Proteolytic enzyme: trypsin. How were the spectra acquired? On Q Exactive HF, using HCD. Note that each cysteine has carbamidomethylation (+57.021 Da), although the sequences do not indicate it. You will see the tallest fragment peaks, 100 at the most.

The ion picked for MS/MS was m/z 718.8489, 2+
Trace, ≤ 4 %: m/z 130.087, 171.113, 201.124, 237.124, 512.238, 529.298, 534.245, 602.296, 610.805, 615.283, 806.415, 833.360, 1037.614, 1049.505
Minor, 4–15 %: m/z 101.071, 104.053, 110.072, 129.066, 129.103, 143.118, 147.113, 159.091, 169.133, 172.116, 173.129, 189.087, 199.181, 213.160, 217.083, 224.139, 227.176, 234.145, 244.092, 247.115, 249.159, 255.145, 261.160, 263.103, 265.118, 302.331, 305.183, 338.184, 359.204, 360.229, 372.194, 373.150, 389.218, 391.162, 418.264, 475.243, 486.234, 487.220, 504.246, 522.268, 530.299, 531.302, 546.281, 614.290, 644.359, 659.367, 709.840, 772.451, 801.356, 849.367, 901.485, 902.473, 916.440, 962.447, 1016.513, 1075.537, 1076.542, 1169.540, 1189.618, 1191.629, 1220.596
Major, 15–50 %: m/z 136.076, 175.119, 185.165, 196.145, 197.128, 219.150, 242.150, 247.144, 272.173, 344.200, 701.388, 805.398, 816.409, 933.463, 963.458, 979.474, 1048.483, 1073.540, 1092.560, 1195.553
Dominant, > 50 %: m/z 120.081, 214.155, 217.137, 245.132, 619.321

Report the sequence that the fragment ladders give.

The precursor, m/z 718.8489 with charge state 2+, has neutral mass 1435.683 Da.

y-ion series, C-terminus onward, starting at 19.018 (water plus a proton):
y1 175.119: +156.101 = R
y2 272.173: +97.054 = P
y3 359.204: +87.031 = S
y4 522.268: +163.064 = Y
y5 619.321: +97.053 = P
y6 805.398: +186.077 = W
y7 933.463: +128.065 = Q
y8 1048.483: +115.020 = D
y9 1195.553: +147.070 = F
Whole peptide (MH+) minus the last y ion: 241.14 = maybe L/I + Q; order not shown

b series, N-terminal end first, starting from the mass of a proton (1.007):
b2 242.150: +241.143 = maybe L/I + Q; order not shown
b3 389.218: +147.068 = F
b4 504.246: +115.028 = D

Putting the steps together: [241.143 Da]FDQWPYSPR. This is not a full sequence.

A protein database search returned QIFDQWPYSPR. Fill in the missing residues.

QI weighs 241.143, for the gap of 241.143.
Its calculated mass is 1435.688 Da, and the precursor gives 1435.683.

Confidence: high, 99%
What each peak is: y5 at 619.321 | imm(F) at 120.081 | a2 at 214.155 | y9 at 1195.553 | y6 at 805.398 | imm(Y) at 136.076 | y7 at 933.463 | y1 at 175.119 | y2 at 272.173 | b2 at 242.150 | y8 at 1048.483 | b4-NH3 at 487.220 | FD internal at 263.103 | b2-H2O at 224.139 | FDQ internal at 391.162 | DQ internal at 244.092 | a1 at 101.071 | y3 at 359.204 | b4-H2O at 486.234 | y7-NH3 at 916.440 | parent-H2O 2+ at 709.840 | b5-H2O at 614.290 | y4 at 522.268 | b6-NH3 at 801.356 | b3 at 389.218 | b4 at 504.246 | IF internal at 261.160 | b3-NH3 at 372.194 | y2-NH3 at 255.145 | imm(W) at 159.091 | y5-NH3 at 602.296 | b5-NH3 at 615.283